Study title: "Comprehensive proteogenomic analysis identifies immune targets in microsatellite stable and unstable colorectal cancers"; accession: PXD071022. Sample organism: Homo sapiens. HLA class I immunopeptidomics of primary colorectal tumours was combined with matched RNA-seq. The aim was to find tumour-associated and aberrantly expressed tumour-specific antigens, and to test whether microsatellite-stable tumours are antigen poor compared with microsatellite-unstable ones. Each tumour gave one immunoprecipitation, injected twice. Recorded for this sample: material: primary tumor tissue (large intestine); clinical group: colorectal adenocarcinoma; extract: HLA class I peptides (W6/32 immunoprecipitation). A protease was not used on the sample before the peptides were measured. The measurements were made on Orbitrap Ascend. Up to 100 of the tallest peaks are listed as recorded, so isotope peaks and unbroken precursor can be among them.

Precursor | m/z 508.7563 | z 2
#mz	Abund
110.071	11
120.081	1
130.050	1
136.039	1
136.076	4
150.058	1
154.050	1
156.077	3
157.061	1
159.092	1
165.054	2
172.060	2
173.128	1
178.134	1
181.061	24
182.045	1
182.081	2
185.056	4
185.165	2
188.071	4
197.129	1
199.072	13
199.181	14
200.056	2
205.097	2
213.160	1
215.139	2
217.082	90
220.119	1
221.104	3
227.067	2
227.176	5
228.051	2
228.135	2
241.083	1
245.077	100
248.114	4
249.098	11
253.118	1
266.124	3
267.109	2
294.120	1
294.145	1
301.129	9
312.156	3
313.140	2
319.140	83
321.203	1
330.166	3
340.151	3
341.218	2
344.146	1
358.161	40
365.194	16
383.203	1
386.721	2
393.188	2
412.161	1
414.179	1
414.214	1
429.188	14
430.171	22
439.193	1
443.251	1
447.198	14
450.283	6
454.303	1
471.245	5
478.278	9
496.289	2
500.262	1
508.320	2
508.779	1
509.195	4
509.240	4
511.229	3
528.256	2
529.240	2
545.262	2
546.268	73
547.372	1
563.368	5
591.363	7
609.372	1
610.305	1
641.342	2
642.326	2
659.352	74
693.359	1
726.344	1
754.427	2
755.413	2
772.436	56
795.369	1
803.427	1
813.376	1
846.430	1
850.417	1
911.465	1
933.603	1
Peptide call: DELIVQHY (confident)
Theoretical neutral mass: 1015.4975 Da; Cleavages seen: 6 of 7; Protein match: Exocyst complex component 4 (EXOC4, Q96A65); Species: Homo sapiens; Order not fixed by the main ion series: D1-E2
Labelled peaks:
m/z 110.071: imm H
m/z 136.076: imm Y
m/z 182.081: y1
m/z 185.165: int(IV-CO)
m/z 199.181: int(LI-CO)
m/z 213.160: int(IV)
m/z 217.082: a2
m/z 227.067: b2-H2O
m/z 227.176: int(LI)
m/z 228.135: int(VQ)
m/z 245.077: b2
m/z 266.124: int(QH)
m/z 301.129: y2-H2O
m/z 319.140: y2
m/z 330.166: a3
m/z 340.151: b3-H2O
m/z 341.218: int(IVQ)
m/z 358.161: b3
m/z 365.194: int(VQH)
m/z 386.721: y6²⁺
m/z 429.188: y3-H2O
m/z 430.171: y3-NH3
m/z 443.251: a4
m/z 447.198: y3
m/z 454.303: int(LIVQ)
m/z 471.245: b4
m/z 478.278: int(IVQH)
m/z 528.256: y4-H2O
m/z 529.240: y4-NH3
m/z 546.268: y4
m/z 642.326: y5-NH3
m/z 659.352: y5
m/z 755.413: y6-NH3
m/z 772.436: y6